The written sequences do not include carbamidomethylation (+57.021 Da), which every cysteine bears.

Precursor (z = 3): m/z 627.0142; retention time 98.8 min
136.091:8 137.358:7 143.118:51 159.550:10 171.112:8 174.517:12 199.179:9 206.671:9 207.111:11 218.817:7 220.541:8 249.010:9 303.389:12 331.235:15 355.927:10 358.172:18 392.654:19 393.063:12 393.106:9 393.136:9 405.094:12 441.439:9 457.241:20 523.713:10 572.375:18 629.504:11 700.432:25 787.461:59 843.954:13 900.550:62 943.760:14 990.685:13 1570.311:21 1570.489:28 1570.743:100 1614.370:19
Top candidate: GLSFAENFLLSGAAAVIAK - very likely, 90%
Modified residues: none
Molecular formula: C87H139N21O25
Calculated monoisotopic mass: 1878.0251 Da
Order taken from the database: G1-L2, S3-L9, G12-A13, A14-V16, I17-K19
Annotation: 331.235: y3; 572.375: y6; 700.432: y8; 787.461: y9; 900.550: y10; 171.112: b2; 143.118: a2

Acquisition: Sampled organism(s): Schistosoma mansoni. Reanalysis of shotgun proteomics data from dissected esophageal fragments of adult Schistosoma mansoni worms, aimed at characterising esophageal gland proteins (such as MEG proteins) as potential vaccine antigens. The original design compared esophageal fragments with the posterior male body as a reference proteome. The sample: material: esophageal fragment of adult worm; time: adult, 45 days after mouse infection. Digestion of the proteins employed trypsin. The mass spectrometer was Q Exactive HF.